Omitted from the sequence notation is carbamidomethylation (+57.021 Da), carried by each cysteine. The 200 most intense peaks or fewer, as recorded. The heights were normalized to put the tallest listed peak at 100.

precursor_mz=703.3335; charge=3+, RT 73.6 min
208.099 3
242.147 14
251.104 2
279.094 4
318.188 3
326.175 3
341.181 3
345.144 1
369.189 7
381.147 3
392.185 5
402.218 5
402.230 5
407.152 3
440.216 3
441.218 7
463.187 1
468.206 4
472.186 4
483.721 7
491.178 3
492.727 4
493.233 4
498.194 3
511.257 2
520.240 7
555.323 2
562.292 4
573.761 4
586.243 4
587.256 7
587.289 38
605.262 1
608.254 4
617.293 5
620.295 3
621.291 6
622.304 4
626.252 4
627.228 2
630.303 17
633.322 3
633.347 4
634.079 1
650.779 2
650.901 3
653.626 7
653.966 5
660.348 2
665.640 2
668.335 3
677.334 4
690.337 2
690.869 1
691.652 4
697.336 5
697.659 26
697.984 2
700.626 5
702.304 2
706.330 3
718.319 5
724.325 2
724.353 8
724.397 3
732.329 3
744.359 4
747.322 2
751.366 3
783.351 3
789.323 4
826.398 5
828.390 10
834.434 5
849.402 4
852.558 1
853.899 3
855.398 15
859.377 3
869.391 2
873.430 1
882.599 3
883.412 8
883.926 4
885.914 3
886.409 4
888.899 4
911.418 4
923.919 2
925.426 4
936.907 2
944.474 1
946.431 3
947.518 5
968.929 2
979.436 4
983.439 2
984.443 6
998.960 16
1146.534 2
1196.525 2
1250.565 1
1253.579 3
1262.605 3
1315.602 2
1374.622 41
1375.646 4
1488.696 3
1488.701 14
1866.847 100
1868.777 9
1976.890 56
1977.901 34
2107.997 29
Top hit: LQTDYIDLYQMHWPER (firm, 99%)
Modified residues: none; Share of listed intensity explained: 58%; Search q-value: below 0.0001
Peak annotations: 242.147 is b2+; 326.175 is b3-NH3+; 345.144 is internal-QTD; 440.216 is b4-H2O+; 483.721 is y7-NH3++; 493.233 is internal-TDYI; 520.240 is internal-DLYQ; 573.761 is y8++; 587.289 is y4+; 621.291 is b5+; 630.303 is y9++; 665.640 is y15+++; 697.336 is p-H2O+++; 697.659 is p-NH3+++; 706.330 is y5-H2O+; 724.353 is y5+; 744.359 is y11++; 849.402 is b7+; 855.398 is y6+; 883.412 is y13++; 925.426 is y14-NH3++; 944.474 is b8-H2O+; 983.439 is y7+; 1146.534 is y8+; 1374.622 is y10+; 1866.847 is y14+; 1976.890 is y15-H2O+; 1977.901 is y15-H2O+ M+1; 2107.997 is p+

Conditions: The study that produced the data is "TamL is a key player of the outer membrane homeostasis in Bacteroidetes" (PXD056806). Sample species: Flavobacterium johnsoniae. The sample: medium: CYE medium. The protease here was trypsin. Mass spectrometer: timsTOF Pro.